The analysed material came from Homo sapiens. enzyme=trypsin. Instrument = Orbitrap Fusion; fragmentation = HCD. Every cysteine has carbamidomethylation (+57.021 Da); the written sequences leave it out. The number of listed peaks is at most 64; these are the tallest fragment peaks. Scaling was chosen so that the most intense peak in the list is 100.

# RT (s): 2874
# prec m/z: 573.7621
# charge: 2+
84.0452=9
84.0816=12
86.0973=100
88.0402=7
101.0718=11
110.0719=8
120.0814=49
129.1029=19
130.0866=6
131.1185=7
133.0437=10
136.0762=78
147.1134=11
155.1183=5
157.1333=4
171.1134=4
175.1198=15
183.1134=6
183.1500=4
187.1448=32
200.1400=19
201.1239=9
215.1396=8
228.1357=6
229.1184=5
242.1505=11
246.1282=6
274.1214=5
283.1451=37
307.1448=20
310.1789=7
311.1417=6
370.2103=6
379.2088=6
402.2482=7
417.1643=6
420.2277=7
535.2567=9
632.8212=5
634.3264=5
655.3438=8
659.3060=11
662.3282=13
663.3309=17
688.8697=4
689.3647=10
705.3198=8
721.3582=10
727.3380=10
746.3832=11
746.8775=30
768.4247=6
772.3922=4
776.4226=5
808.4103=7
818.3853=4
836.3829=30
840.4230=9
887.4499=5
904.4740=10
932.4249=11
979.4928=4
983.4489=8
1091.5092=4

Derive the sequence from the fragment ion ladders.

Given a precursor m/z of 573.7621 and a charge of 2+, the neutral mass equals 1145.510 Da.

y series | from C-terminus | start H2O + H+ (19.018):
y1 147.1134: +128.0956 = K
y2 307.1448: +160.0314 = C(+57.02)
y3 420.2277: +113.0829 = L/I
y4 535.2567: +115.0290 = D
y5 634.3264: +99.0697 = V
y6 721.3582: +87.0318 = S
y7 836.3829: +115.0247 = D
y8 983.4489: +147.0660 = F
Interval from the last y ion to the full peptide (MH+): 163.07 = Y

The peptide in the match is YFDSVDICK, at 1145.506 Da by calculation. Telling L from I takes more than these masses.

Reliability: 99%
Fragment assignments: immonium K-NH3 84.0816 | immonium L/I 86.0973 | immonium D 88.0402 | immonium F 120.0814 | y1-H2O 129.1029 | y1-NH3 130.0866 | immonium C(cam) 133.0437 | immonium Y 136.0762 | y1 147.1134 | int(DI-CO) 201.1239 | int(DI) 229.1184 | int(IC-CO) 246.1282 | int(IC) 274.1214 | a2 283.1451 | y2 307.1448 | b2 311.1417 | int(DSVD) 417.1643 | y3 420.2277 | y4 535.2567 | y5 634.3264 | y6 721.3582 | y7 836.3829 | y8 983.4489